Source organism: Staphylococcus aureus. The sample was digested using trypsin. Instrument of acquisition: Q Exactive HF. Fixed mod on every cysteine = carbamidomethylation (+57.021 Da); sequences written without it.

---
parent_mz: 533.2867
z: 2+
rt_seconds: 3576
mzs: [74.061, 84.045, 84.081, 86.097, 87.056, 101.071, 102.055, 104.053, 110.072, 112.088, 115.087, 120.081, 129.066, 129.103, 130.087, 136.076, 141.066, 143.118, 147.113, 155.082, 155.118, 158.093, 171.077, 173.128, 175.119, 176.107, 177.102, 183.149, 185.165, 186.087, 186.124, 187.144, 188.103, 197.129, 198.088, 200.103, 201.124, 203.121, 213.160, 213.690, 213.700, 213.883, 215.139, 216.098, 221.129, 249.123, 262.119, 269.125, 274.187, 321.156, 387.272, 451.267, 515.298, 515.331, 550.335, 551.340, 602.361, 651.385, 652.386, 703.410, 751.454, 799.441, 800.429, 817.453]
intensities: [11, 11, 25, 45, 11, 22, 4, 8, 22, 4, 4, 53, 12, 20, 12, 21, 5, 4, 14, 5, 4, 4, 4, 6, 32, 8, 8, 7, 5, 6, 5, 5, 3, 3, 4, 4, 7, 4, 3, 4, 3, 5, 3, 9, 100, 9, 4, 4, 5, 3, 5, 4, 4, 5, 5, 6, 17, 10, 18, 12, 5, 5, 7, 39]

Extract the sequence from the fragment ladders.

In neutral form, the 2+ precursor at m/z 533.2867 has a mass of 1064.559 Da.

y ions: C-terminus first, starting mass water plus a proton (19.018):
y1 175.119: +156.101 = R
y2 274.187: +99.068 = V
y3 387.272: +113.085 = L/I
y4 515.331: +128.059 = Q
y5 602.361: +87.030 = S
y6 703.410: +101.049 = T
y7 817.453: +114.043 = N
What remains between the final y ion and the whole peptide (MH+)? 248.11 = tentatively F + T, order unknown

Combined: <gap 248.11>NTSQLVR. These steps give only the mass of each gap. Mass does not tell L from I, so L stands for either.

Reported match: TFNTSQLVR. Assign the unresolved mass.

248.11 = TF (calculated 248.116)
The peptide's calculated mass is 1064.561 Da.

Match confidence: 0.99
Annotated peaks: 221.129 (a2) | 120.081 (F immonium) | 86.097 (L/I immonium) | 817.453 (y7) | 175.119 (y1) | 101.071 (Q immonium) | 602.361 (y5) | 703.410 (y6) | 74.061 (a1) | 84.045 (Q-NH3 immonium) | 87.056 (N immonium) | 216.098 (NT internal) | 249.123 (b2) | 800.429 (y7-NH3) | 799.441 (y7-H2O) | 515.331 (y4) | 387.272 (y3) | 185.165 (LV-CO internal) | 274.187 (y2) | 158.093 (y1-NH3) | 112.088 (R-NH3 immonium) | 198.088 (NT-H2O internal) | 262.119 (FN internal) | 188.103 (NT-CO internal) | 213.160 (LV internal)
Likely interfering peptide: AGANVTVLYR, 2+, precursor 532.30. Ions: 129.066 (b2) | 200.103 (b3) | 451.267 (y3) | 550.335 (y4) | 651.385 (y5)